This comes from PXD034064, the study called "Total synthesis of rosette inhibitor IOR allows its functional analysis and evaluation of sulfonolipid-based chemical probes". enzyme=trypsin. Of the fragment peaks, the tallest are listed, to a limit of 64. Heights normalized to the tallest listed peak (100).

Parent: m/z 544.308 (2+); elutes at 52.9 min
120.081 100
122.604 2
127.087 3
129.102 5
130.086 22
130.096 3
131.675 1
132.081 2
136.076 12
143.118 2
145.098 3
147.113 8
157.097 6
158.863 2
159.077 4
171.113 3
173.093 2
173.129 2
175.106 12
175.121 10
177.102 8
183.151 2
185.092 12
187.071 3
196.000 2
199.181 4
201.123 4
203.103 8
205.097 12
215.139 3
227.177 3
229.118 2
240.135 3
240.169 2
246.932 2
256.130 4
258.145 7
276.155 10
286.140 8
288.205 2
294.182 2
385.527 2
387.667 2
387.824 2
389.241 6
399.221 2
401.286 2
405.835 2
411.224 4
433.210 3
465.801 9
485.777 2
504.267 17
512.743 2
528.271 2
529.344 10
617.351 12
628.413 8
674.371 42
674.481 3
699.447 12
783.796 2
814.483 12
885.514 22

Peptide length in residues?
Residues: 10.

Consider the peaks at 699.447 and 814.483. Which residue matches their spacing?
Between the peaks lies a gap of 115.036, matching aspartate (D), for which the residue mass is 115.027.

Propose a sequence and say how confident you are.
1. TTADAVQLLR (secure)

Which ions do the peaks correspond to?
y1 +R at 175.121, y2 +L at 288.205, y3 +L at 401.286, y4 +Q at 529.344, y5 +V at 628.413, y6 +A at 699.447, y7 +D at 814.483, y8 +A at 885.514, b2 +TT at 203.103, b2-H2O at 185.092, b3-H2O at 256.130, a2 at 175.106, int DAV at 286.140

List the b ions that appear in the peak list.
b2.

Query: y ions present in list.
y1, y2, y3, y4, y5, y6, y7 and y8.